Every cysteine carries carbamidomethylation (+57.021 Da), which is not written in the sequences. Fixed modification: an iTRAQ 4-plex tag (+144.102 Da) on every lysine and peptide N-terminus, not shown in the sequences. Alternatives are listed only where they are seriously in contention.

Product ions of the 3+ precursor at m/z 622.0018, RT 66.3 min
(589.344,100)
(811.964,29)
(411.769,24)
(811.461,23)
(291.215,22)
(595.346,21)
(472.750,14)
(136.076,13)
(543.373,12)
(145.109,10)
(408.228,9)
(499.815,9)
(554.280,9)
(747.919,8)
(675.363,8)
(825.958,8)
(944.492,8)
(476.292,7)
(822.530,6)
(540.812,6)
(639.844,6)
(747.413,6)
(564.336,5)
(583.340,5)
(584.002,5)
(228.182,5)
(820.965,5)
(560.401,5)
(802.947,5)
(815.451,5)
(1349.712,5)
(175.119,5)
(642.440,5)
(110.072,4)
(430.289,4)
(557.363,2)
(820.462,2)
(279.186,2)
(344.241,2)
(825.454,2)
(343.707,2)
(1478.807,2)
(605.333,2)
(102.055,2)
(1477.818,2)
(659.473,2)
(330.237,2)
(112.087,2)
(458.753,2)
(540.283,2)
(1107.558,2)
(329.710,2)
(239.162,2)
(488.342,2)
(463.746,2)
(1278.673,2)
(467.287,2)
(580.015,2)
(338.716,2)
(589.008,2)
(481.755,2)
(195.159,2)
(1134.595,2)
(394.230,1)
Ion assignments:
291.215  y1 +K
560.401  y3 +IR
659.473  y4 +V
330.237  y4²⁺
822.530  y5 +Y
411.769  y5²⁺
476.292  y6²⁺ +E
540.812  y7²⁺ +E
605.333  y8²⁺ +E
488.342  b2 +KA
430.289  y2-NH3
543.373  y3-NH3
642.440  y4-NH3
467.287  y6-H2O²⁺
1278.673  y9-H3PO4
639.844  y9-H3PO4²⁺
1349.712  y10-H3PO4
675.363  y10-H3PO4²⁺
557.363  b3-H3PO4
279.186  b3-H3PO4²⁺
343.707  b4-H3PO4²⁺
815.451  b5-H3PO4
408.228  b5-H3PO4²⁺
944.492  b6-H3PO4
472.750  b6-H3PO4²⁺
1107.558  b7-H3PO4
554.280  b7-H3PO4²⁺
589.344  precursor-H3PO4³⁺
102.055  immonium E
112.087  immonium R-NH3
136.076  immonium Y
145.109  intact tag
Leading candidate: KAS(ph)EEEYVIRK (prob. 99%)
Mods: phosphorylation on S3; Theoretical neutral mass: 1862.9868 Da; Cleavages seen: 8 of 10; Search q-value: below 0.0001; Protein's organism: Mus musculus; Observed mass: 1862.984 Da; Order taken from the database: K1-A2, I9-R10

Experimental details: The analysed material came from Mus musculus. Recorded for this sample: material: primary astrocytes; extract: singly phosphorylated peptides; fraction: 2. The proteins underwent trypsin digestion. Spectra were acquired on Q Exactive.